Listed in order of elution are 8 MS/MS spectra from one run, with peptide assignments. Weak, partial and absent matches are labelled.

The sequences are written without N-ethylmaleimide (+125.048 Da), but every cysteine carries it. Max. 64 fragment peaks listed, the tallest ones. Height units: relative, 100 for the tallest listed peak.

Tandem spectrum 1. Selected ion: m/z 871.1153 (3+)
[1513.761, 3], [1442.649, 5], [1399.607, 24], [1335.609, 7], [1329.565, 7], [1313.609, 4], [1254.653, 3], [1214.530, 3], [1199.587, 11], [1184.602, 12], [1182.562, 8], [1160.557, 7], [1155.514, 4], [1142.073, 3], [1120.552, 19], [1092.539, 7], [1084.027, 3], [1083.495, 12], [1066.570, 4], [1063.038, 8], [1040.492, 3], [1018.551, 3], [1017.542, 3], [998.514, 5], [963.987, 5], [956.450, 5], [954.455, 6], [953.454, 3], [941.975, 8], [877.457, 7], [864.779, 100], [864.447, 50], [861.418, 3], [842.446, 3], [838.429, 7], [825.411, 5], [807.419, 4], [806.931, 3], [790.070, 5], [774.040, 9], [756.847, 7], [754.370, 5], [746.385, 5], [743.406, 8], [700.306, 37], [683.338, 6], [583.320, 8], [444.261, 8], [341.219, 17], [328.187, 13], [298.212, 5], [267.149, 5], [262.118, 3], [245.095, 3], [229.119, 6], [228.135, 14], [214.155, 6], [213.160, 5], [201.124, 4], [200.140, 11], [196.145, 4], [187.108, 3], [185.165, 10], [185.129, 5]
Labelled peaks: 214.16 a2; 790.07 y19(3+); 838.43 b7-H2O; 864.45 p-H2O(3+); 864.78 p-NH3(3+); 877.46 y14(2+); 941.98 y15(2+); 998.51 y16(2+); 1063.04 y17(2+); 1120.55 y18(2+); 1182.56 b10-NH3; 1184.60 y19(2+); 1199.59 b10; 1254.65 y10
Matches:
  QIKDEIESQQRPVATCLEQIR at M+2 - highly likely

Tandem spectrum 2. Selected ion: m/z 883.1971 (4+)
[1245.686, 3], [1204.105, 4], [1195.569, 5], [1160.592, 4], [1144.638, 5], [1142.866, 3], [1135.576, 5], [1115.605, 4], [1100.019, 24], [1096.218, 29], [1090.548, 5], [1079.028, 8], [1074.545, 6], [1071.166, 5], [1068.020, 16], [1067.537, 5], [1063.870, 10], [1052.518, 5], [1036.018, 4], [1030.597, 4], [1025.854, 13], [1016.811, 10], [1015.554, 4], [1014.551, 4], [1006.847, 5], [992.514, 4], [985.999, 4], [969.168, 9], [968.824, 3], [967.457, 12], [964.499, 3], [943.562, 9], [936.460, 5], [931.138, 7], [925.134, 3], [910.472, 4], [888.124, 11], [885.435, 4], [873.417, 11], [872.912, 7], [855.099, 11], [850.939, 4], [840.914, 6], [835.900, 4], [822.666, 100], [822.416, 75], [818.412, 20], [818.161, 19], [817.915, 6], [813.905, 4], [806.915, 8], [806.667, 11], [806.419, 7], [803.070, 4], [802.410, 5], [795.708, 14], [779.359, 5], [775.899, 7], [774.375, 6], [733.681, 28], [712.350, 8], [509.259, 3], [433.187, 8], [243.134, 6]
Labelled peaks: 243.13 b2; 803.07 y22(3+); 822.42 y31(4+); 822.67 y31(4+) iso1; 855.10 y24(3+); 888.12 y25(3+); 931.14 y26(3+); 936.46 y17(2+); 968.82 y27(3+); 986.00 y18(2+); 1006.85 y28(3+); 1025.85 y29(3+); 1063.87 y30(3+); 1079.03 y20(2+); 1096.22 y31(3+); 1135.58 y21(2+); 1204.11 y22(2+)
Matches:
  ELPNGNLEVGVHIADVSHFIRPGNALDM[Oxidation]EAAAR at M+1 - more likely than not
  ELPN[Deamidated]GNLEVGVHIADVSHFIRPGNALDM[Oxidation]EAAAR - less likely
Either deamidation, or the instrument picked a heavier isotope.

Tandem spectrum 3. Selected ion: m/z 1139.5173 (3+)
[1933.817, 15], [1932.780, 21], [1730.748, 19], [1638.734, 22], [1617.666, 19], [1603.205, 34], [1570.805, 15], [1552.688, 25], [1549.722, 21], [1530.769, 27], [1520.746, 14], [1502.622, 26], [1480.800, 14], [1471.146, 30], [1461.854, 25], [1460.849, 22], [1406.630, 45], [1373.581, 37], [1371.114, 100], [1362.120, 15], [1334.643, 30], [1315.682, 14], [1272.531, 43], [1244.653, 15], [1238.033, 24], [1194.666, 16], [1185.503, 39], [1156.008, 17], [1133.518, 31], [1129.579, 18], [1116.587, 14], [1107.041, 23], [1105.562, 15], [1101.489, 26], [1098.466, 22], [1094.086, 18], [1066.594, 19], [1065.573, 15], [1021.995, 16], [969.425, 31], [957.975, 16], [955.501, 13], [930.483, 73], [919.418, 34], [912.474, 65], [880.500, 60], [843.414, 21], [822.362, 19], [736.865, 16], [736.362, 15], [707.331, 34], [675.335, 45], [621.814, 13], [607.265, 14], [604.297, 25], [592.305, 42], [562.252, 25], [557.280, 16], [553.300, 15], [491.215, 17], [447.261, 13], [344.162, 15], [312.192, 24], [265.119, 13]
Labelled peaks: 265.12 int. TY; 312.19 b3; 491.22 int. PTYE; 562.25 int. PTYEA; 592.31 y6; 604.30 b5; 621.81 b11(2+); 675.34 b6; 707.33 y7; 822.36 y8; 843.41 b8; 969.43 y9; 1022.00 b18(2+); 1098.47 y10; 1101.49 y30(3+); 1105.56 b10; 1107.04 b20-H2O(2+); 1133.52 p-NH3(3+); 1156.01 y21(2+); 1185.50 y11; 1272.53 y12; 1362.12 y25-H2O(2+); 1371.11 y25(2+); 1373.58 y13; 1406.63 y26(2+); 1471.15 y27(2+); 1502.62 y14; 1552.69 y28(2+); 1570.81 b14; 1603.21 y29(2+); 1617.67 y15; 1730.75 y16; 1932.78 y18
Matches:
  LPTYEAPAVYHLQSDLDETSSEFDDSASTAR at M+1 - almost certain

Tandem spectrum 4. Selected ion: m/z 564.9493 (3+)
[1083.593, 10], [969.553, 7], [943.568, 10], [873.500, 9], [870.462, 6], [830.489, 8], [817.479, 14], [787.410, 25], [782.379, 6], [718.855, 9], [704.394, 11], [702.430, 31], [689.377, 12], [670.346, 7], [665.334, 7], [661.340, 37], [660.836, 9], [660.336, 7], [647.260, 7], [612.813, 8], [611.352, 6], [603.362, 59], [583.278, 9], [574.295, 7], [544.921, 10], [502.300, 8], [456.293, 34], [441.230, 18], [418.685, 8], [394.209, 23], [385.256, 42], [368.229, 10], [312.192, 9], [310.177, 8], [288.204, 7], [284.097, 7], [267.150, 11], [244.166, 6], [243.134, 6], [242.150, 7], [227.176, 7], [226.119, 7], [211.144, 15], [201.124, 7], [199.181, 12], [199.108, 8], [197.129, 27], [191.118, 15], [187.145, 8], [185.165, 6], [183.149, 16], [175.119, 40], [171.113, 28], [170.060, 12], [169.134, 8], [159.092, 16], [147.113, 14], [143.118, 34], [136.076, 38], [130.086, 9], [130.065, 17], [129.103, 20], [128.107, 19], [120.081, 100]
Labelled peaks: 120.08 imm. F; 143.12 a2; 171.11 b2; 175.12 y1; 288.20 y2; 368.23 y3-NH3; 385.26 y3; 456.29 y4; 603.36 y5; 702.43 y6; 830.49 y7; 943.57 y8
Matches:
  VASDPLNIQVFAPIR plus an iron(III) ion in place of three protons (+52.911 Da), site not determined - highly likely

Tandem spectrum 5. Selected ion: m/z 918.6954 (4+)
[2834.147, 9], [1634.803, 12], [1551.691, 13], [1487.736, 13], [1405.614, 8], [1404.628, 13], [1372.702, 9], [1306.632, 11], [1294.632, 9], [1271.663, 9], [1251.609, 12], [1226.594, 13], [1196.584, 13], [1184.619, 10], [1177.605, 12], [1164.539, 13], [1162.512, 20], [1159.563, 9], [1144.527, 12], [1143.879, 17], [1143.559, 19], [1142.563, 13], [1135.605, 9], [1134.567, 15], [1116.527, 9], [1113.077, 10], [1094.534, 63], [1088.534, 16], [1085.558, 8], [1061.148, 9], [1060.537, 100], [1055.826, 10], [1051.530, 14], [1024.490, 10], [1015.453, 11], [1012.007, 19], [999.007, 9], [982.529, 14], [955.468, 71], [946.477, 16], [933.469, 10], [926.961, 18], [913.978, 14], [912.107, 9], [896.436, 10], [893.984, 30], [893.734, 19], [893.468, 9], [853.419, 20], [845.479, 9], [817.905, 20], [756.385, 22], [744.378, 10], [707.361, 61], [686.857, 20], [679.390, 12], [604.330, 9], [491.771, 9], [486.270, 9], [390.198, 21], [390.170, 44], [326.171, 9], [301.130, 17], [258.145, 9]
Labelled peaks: 258.15 y2-H2O; 326.17 b3-CH4SO; 390.17 b3; 390.20 y3; 486.27 int. PLGFA; 491.77 y8(2+); 604.33 y5; 686.86 y12(2+); 707.36 y19(3+); 744.38 y13(2+); 756.39 y20(3+); 817.91 y14(2+); 845.48 y7; 853.42 y15(2+); 926.96 y16(2+); 955.47 y17(2+); 982.53 y8; 1012.01 y18(2+); 1024.49 y27(3+); 1051.53 y19-H2O(2+); 1060.54 y19(2+); 1094.53 b29(3+); 1184.62 y10; 1271.66 y11; 1306.63 y23(2+); 1372.70 y12; 1404.63 b12; 1487.74 y13; 1551.69 b13; 1634.80 y14
Matches:
  IEM[Oxidation]PLSEDKDETFPLGFAFDTSTTHQLTINEK at M+1 - almost certain

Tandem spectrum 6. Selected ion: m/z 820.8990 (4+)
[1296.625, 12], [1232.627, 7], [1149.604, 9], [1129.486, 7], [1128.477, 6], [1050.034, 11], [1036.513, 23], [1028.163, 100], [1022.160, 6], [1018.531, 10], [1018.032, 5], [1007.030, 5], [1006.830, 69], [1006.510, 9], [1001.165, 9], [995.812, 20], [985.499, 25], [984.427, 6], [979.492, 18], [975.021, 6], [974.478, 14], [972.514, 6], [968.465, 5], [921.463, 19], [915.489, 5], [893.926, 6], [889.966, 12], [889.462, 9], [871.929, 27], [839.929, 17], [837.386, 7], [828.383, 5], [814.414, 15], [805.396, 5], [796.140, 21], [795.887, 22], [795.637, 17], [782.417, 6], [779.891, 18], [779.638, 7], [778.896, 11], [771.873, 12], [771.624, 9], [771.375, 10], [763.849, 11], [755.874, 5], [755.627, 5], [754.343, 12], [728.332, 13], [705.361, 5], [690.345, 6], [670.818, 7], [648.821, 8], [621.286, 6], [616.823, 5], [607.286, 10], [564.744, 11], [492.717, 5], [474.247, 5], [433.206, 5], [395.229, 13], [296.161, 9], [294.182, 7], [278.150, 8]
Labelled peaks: 278.15 b3-H2O; 294.18 y2; 296.16 b3; 395.23 y3; 433.21 int. VDAF; 474.25 int. PPAAH; 648.82 y11(2+); 705.36 y12(2+); 771.38 y28(4+); 771.62 y28(4+) iso1; 771.87 y28(4+) iso2; 778.90 y13(2+); 795.64 y29(4+); 795.89 y29(4+) iso1; 796.14 y29(4+) iso2; 814.41 y14(2+); 871.93 y15(2+); 921.46 y16(2+); 995.81 y27(3+); 1006.51 y18(2+); 1028.16 y28(3+); 1050.03 y19(2+); 1296.63 y11
Matches:
  TPPPAAHFM[Oxidation]SESGIVDAFIMLGPKPM[Dioxidation]DTFK - less likely
  TPPPAAHFM[Oxidation]SESGIVDAFIM[Dioxidation]LGPKPMDTFK - less likely
Too few site-determining ions to place the modification firmly.

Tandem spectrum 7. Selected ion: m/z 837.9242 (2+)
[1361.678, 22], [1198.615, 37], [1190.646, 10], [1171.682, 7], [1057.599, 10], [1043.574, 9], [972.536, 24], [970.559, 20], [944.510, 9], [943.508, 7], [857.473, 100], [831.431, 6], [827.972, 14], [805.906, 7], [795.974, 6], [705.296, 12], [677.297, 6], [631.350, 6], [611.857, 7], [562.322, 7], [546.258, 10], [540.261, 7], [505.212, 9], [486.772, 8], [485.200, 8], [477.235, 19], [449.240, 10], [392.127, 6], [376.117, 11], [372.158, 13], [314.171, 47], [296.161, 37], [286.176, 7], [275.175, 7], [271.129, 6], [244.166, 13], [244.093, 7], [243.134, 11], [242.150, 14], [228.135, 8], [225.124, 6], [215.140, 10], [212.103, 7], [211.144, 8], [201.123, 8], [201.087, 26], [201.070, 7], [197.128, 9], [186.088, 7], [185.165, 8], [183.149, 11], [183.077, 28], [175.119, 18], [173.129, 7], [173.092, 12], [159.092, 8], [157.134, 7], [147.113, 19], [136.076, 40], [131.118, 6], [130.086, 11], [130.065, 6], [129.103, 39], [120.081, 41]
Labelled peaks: 129.10 y1-H2O; 130.09 y1-NH3; 136.08 imm. Y; 147.11 y1; 173.09 a2; 173.13 int. SL-CO; 183.08 b2-H2O; 183.15 int. IP-CO; 201.09 b2; 201.12 int. SL; 211.14 int. IP; 212.10 int. PN; 286.18 a3; 296.16 b3-H2O; 314.17 b3; 392.13 int. YC; 449.24 a4; 477.24 b4; 485.20 int. PNTGD; 505.21 int. LYC; 677.30 a5; 705.30 b5; 857.47 y8; 970.56 y9; 1198.62 y10; 1361.68 y11
Matches:
  [Delta:H(2)C(2)]-SSLYCIPNTGDLLK - about even

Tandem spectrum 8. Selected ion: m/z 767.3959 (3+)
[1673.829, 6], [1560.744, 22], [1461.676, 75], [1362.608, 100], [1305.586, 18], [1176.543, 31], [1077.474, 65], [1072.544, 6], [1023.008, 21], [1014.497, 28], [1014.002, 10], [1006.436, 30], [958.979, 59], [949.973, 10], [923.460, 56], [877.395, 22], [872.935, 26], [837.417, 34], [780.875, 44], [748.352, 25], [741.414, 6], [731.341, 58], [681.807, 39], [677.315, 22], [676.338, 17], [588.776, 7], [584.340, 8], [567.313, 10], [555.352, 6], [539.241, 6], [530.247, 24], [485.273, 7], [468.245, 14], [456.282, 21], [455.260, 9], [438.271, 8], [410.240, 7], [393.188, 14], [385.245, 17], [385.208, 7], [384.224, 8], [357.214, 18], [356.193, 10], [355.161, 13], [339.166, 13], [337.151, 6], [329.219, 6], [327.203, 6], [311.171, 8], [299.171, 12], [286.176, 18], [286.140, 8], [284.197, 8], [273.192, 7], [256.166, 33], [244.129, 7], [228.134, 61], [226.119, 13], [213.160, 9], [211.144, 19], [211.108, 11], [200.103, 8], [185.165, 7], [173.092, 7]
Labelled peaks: 173.09 int. AT; 185.17 int. LV-CO; 200.10 int. QA; 213.16 int. LV; 226.12 int. ATA-H2O; 228.13 int. VQ; 244.13 int. ATA; 256.17 b3; 284.20 int. ALV; 286.14 int. VGE; 286.18 int. TAL; 299.17 int. VQA; 327.20 int. VVQ; 357.21 int. ATAL; 384.22 b4; 385.21 int. VVGE; 385.25 int. TALV; 393.19 y2; 455.26 b5; 530.25 y3; 539.24 y8(2+); 588.78 y9(2+); 677.32 y4; 681.81 y11(2+); 731.34 y12(2+); 748.35 y5; 780.88 y13(2+); 837.42 y14(2+); 872.94 y15(2+); 877.40 y6; 923.46 y16(2+); 949.97 y17-H2O(2+); 958.98 y17(2+); 1006.44 y7; 1014.00 y18-H2O(2+); 1014.50 y18-NH3(2+); 1023.01 y18(2+); 1072.54 y19(2+); 1077.47 y8; 1176.54 y9; 1305.59 y10; 1362.61 y11; 1461.68 y12; 1560.74 y13; 1673.83 y14
Matches:
  GVVQATALVVGEVAEEAFHW[Dioxidation]R - highly likely

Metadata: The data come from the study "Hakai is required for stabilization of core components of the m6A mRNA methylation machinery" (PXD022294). organism=Drosophila melanogaster. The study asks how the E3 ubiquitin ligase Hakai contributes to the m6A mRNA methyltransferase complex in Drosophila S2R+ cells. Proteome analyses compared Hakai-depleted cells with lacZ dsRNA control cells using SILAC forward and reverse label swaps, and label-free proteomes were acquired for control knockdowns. The sample: strain: S2R+; material: cells; genotype: control knockdown (lacZ dsRNA). The proteins underwent trypsin digestion. Mass spectrometer: Q Exactive Plus. Fragmentation method: HCD.